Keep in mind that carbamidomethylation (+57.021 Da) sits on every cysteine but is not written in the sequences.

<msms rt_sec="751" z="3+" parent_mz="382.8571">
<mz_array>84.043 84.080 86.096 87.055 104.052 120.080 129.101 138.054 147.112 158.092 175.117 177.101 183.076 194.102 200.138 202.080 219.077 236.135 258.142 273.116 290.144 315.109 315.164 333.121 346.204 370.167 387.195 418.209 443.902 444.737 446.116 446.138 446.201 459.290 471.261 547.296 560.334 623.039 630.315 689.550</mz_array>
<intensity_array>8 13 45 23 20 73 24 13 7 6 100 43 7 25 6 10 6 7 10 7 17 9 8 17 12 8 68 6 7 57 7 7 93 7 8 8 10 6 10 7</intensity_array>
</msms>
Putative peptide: MSNLASGVPDR - 0.99
Modifications: none
Monoisotopic mass: 1145.5499 Da
Precursor error: -0.4 ppm
Matched intensity: 58%
Backbone bonds with an ion: 7 of 10
Neutral mass: 1145.549 Da
Identified fragments: 175.117 [y1] | 446.201 [b4] | 387.195 [y3] | 86.096 [Imm-L/I] | 194.102 [y3(2+)] | 87.055 [Imm-N] | 104.052 [Imm-M] | 290.144 [y2] | 333.121 [b3] | 630.315 [y6] | 202.080 [internal-SN] | 315.109 [b3-H2O] | 370.167 [y3-NH3] | 315.164 [internal-SNL] | 273.116 [y2-NH3] | 158.092 [y1-NH3] | 418.209 [a4] | 219.077 [b2]

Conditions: Proteolysis was carried out with trypsin. The instrument in this experiment was Q Exactive; ions were fragmented by HCD.